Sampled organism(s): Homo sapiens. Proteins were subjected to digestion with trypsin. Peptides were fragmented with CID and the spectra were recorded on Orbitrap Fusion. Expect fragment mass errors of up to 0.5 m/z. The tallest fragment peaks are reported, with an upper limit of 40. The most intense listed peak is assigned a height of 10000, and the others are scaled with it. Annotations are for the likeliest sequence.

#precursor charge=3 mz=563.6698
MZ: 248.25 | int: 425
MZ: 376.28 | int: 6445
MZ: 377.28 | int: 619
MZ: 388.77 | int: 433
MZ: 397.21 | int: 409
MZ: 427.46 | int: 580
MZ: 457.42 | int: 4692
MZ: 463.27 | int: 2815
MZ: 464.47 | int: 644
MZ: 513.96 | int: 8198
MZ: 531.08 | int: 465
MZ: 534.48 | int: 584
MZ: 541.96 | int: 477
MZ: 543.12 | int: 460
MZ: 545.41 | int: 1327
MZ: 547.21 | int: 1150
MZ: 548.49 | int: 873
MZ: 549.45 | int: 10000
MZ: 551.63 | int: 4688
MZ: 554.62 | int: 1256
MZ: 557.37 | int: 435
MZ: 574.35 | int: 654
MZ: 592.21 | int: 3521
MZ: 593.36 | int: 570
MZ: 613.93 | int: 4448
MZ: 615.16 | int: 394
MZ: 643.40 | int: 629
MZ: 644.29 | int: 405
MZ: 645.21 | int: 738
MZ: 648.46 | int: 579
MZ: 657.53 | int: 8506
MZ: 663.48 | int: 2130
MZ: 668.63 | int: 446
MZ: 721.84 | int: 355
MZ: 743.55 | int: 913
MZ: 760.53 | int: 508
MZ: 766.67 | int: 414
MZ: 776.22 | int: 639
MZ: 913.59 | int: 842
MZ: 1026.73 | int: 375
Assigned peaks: 376.28 = y1, 377.28 = y1 M+1, 388.77 = y5++, 457.42 = b7++, 463.27 = y2, 513.96 = b8++, 545.41 = a4, 549.45 = b9++, 574.35 = y3-H2O, 592.21 = y3, 593.36 = y3 M+1, 613.93 = b10++, 648.46 = b11-H2O++, 657.53 = b11++, 663.48 = y4, 743.55 = b6, 913.59 = b7, 1026.73 = b8
Plausible peptides:
  (tmt)-ASNAAVK(ac)LAESK(tmt) 99%
Molecular formula: C68[13C]8H131N17[15N]2O23
Calculated monoisotopic mass: 1687.9874 Da
Error: +0.1 ppm
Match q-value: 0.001
Source protein: Protein SCAF11 (SCAF11, Q99590)
Residues: 1348-1359
Taxon: Homo sapiens
Order taken from the database: A1-V6